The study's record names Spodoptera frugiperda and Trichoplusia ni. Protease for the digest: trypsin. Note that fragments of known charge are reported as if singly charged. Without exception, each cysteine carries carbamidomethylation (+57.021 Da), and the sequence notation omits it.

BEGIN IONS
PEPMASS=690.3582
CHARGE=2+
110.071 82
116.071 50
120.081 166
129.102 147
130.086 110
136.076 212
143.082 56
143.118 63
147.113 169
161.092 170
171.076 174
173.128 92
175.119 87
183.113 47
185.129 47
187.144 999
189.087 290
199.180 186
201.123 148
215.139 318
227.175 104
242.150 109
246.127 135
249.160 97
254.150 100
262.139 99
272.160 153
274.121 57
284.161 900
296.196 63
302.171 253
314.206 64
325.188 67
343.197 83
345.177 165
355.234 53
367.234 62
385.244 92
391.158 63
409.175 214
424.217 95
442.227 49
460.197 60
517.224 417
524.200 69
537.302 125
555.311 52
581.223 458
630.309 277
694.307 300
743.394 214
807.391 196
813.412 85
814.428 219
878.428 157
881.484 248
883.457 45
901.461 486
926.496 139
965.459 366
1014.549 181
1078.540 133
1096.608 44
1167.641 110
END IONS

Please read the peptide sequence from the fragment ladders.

Precursor (2+) at m/z 690.3582: neutral mass 1378.702 Da.

y series from the C-terminal end, starting value H2O + H+ (19.018):
y1 147.113: +128.095 = K
y2 262.139: +115.026 = D
y3 409.175: +147.036 = M(+15.99)
y4 524.200: +115.025 = D
y5 581.223: +57.023 = G
y6 694.307: +113.084 = L/I
y7 807.391: +113.084 = L/I
y8 878.428: +71.037 = A
y9 965.459: +87.031 = S
y10 1078.540: +113.081 = L/I
Step from the last y ion to MH+: 301.17 = an unread stretch

Starting from a proton (1.007), the b series reads from the N-terminus:
b2 189.087: +188.080 = a gap that could be G + M, or S + T
b3 302.171: +113.084 = L/I

Putting the steps together: [188.080 Da]LLSALLGDM[Oxidation]DK. This is not a full sequence. Read L as L or I.

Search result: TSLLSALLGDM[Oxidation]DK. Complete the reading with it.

TS weighs 188.080, for the gap of 188.080.
Calculated mass 1378.701 Da; observed 1378.702 Da.

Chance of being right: 99%
Fragment assignments:
- y1-H2O, 129.10
- y1-NH3, 130.09
- y1, 147.11
- a2, 161.09
- b2-H2O, 171.08
- b2, 189.09
- internal LSA-H2O, 254.15
- y2, 262.14
- internal LSA, 272.16
- b3-H2O, 284.16
- internal SLL-H2O, 296.20
- b3, 302.17
- internal SLL, 314.21
- y3-CH4SO, 345.18
- internal ALLG, 355.23
- internal LLSA, 385.24
- y3, 409.18
- y5-CH4SO, 517.22
- y4, 524.20
- b6-H2O, 555.31
- y5, 581.22
- y6-CH4SO, 630.31
- y6, 694.31
- y7-CH4SO, 743.39
- y7, 807.39
- y8-CH4SO, 814.43
- y8, 878.43
- y9-CH4SO, 901.46
- y9, 965.46
- y10-CH4SO, 1014.55
- y10, 1078.54